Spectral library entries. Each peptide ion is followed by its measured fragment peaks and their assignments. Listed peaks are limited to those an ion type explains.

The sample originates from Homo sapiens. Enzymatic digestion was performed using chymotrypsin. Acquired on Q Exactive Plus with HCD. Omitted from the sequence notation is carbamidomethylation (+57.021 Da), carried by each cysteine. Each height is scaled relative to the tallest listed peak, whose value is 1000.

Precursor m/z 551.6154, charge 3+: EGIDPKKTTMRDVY
#1 (102.055, 156) a1
#2 (104.053, 49) imm M
#3 (136.076, 395) imm Y
#4 (169.061, 105) b2-H2O
#5 (182.081, 427) y1
#6 (187.071, 110) b2
#7 (282.144, 251) b3-H2O
#8 (354.249, 168) internal-PKK
#9 (397.172, 146) b4-H2O
#10 (455.298, 58) internal-PKKT
#11 (545.611, 359) p-H2O^3+
#12 (571.305, 129) y9^2+
#13 (610.827, 110) y10-H2O^2+
#14 (619.831, 1000) y10^2+
#15 (668.834, 42) y11-NH3^2+
#16 (677.342, 109) y11^2+
#17 (677.842, 154) b12-H2O^2+
#18 (683.316, 165) y5
#19 (727.381, 62) b13-H2O^2+
#20 (762.396, 94) y13^2+
#21 (762.902, 102) y13^2+ iso1
#22 (784.364, 259) y6
#23 (867.399, 44) y7-H2O
#24 (885.411, 308) y7
#25 (1013.503, 222) y8
Confidence: confident, 99%

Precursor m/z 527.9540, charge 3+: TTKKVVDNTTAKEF
#1 (102.055, 226) imm E
#2 (120.081, 1000) imm F
#3 (157.097, 305) b3-H2O^2+
#4 (166.086, 889) y1
#5 (175.107, 749) a2
#6 (185.092, 170) b2-H2O
#7 (200.139, 607) internal-AK
#8 (203.102, 682) b2
#9 (216.097, 106) internal-NT
#10 (230.150, 115) b4^2+
#11 (257.198, 132) internal-KK
#12 (277.118, 915) y2-H2O
#13 (295.128, 96) y2
#14 (301.186, 175) internal-TAK
#15 (311.169, 105) internal-AKE-H2O
#16 (329.180, 142) internal-AKE
#17 (348.678, 101) y6^2+
#18 (386.732, 269) b7^2+
#19 (423.223, 503) y3
#20 (430.229, 492) internal-TAKE
#21 (435.237, 105) b8-NH3^2+
#22 (459.289, 118) b4
#23 (485.272, 178) b9-H2O^2+
#24 (485.762, 129) b9-NH3^2+
#25 (494.261, 656) y4
#26 (521.950, 485) p-H2O^3+
#27 (522.281, 513) p-NH3^3+
#28 (535.797, 140) b10-H2O^2+
#29 (558.366, 263) b5
#30 (571.315, 114) b11-H2O^2+
#31 (595.308, 719) y5
#32 (626.324, 126) y11^2+
#33 (657.429, 235) b6
#34 (678.347, 107) y6-H2O
#35 (681.369, 95) y12-H2O^2+
#36 (681.873, 164) y12-NH3^2+
#37 (690.381, 276) y12^2+
#38 (696.356, 350) y6
#39 (699.879, 139) b13-H2O^2+
#40 (700.382, 159) b13-NH3^2+
#41 (708.877, 110) b13^2+
#42 (772.457, 220) b7
#43 (810.400, 185) y7
Confidence: confident, 99%

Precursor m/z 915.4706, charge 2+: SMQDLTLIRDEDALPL
#1 (101.071, 23) imm Q
#2 (104.053, 13) imm M
#3 (191.085, 27) a2
#4 (211.144, 12) y2-H2O
#5 (219.080, 20) b2
#6 (229.119, 10) internal-DL
#7 (229.155, 1000) y2
#8 (244.093, 33) internal-QD
#9 (260.107, 14) internal-MQ
#10 (342.239, 26) y3
#11 (347.139, 11) b3
#12 (462.166, 19) b4
#13 (516.206, 11) internal-RDED
#14 (700.327, 13) b12-H2O^2+
#15 (928.475, 12) y8
#16 (1255.686, 13) y11
#17 (1417.666, 35) b12
#18 (1488.703, 45) b13
#19 (1573.792, 66) a14
#20 (1601.786, 135) b14
Confidence: confident, 99%